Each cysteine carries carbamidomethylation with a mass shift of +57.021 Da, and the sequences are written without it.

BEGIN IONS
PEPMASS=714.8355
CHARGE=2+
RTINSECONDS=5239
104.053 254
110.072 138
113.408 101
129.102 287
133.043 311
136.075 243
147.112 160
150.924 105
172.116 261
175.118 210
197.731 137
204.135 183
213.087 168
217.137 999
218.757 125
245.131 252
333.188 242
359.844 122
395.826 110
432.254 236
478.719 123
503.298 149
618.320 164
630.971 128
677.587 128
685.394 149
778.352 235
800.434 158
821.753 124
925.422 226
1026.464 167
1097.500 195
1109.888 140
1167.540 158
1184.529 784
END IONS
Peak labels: imm. M (104.05) | imm. C(cam) (133.04) | y1+ (175.12) | a2+ (217.14) | b2+ (245.13) | y4+ (503.30) | y5+ (618.32) | y6+ (778.35) | y7+ (925.42) | y8+ (1026.46) | y9+ (1097.50) | y10+ (1184.53)
Ranking:
#1 MISATFCDSQLR - near certain, 99%
PTMs: only the fixed ones; Matched intensity: 51%; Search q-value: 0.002; Species: Homo sapiens; Precursor neutral mass: 1427.656 Da

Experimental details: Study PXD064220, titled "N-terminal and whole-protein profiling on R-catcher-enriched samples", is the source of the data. Source species: Homo sapiens. Recorded for this sample: material: cell line lysate, R-catcher-enriched proteins; treatment: R-catcher pull-down (N-terminal arginylation binder); extract: whole-protein tryptic digest, high-pH RPLC fractionated; fraction: high-pH fraction 08. Proteins were proteolysed with trypsin. The measurements used Q Exactive as the mass spectrometer and HCD for fragmentation.